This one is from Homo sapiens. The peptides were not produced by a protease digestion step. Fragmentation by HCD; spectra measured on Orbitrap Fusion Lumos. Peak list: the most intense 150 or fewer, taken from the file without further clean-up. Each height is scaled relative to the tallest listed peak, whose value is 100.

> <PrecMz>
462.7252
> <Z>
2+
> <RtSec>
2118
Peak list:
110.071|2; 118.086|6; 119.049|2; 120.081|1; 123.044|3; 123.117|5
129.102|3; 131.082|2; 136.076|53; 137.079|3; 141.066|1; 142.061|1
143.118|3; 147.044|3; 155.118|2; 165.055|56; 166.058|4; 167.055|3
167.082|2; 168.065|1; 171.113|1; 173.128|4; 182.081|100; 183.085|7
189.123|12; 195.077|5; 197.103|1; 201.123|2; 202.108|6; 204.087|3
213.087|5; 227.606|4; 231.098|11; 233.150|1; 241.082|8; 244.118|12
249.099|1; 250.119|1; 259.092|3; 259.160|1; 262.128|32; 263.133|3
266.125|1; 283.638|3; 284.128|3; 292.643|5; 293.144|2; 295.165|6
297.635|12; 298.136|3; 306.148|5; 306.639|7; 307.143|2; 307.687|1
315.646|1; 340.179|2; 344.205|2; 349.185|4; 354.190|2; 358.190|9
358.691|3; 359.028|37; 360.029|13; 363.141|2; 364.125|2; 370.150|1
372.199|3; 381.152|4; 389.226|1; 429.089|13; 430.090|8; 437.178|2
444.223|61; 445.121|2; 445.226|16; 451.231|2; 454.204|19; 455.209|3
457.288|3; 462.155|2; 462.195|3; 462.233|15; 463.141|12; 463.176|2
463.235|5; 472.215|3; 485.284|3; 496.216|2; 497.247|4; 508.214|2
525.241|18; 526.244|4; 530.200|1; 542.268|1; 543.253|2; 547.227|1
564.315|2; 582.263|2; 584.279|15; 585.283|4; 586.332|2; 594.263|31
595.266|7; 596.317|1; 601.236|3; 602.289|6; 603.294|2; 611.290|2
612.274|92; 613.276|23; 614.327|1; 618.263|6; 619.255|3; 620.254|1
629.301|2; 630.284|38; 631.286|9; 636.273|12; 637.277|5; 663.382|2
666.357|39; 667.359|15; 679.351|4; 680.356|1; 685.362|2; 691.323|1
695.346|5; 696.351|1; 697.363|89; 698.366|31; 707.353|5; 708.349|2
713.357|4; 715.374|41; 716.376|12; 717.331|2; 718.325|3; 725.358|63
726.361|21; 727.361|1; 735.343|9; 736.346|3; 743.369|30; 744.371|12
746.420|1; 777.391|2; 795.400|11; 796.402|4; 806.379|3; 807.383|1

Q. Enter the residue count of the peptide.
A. It has 8 residues.

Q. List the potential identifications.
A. EEGRASIY, 0.90; or EEGRASLY, 0.10
Leucine and isoleucine cannot be told apart here.

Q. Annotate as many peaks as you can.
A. y(1) +Y (182.081) | y(2) +I (295.165) | y(6) (666.357) | y(7) +E (795.400) | b(2) +EE (259.092) | b(4) +GR (472.215) | b(5) +A (543.253) | b(6) +S (630.284) | b(6)(2+) (315.646) | b(7) +I (743.369) | y(7)-H2O (777.391) | b(2)-H2O (241.082) | b(4)-H2O(2+) (227.606) | b(5)-H2O (525.241) | b(6)-H2O (612.274) | b(6)-H2O(2+) (306.639) | b(7)-H2O (725.358) | a(2) (231.098) | a(4) (444.223) | a(6) (602.289) | a(7) (715.374) | int(SI-CO) (173.128) | int(SI) (201.123) | int(GRAS) (372.199) | imm Y (136.076) | imm Y M+1 (137.079) | y(1) M+1 (183.085) | b(6)-H2O(2+) M+1 (307.143) | a(4) M+1 (445.226) | b(5)-H2O M+1 (526.244) | a(6) M+1 (603.294) | b(6)-H2O M+1 (613.276) | b(6) M+1 (631.286) | y(6) M+1 (667.359) | a(7) M+1 (716.376) | b(7)-H2O M+1 (726.361) | b(7)-H2O M+2 (727.361) | b(7) M+1 (744.371) | y(7) M+1 (796.402)
Probably co-isolated: QHDPSAVAV (2+), giving y(1) (118.086) | y(2) (189.123) | b(2) (266.125) | b(3) (381.152) | b(6) (636.273) | b(7) (735.343) | b(8) (806.379)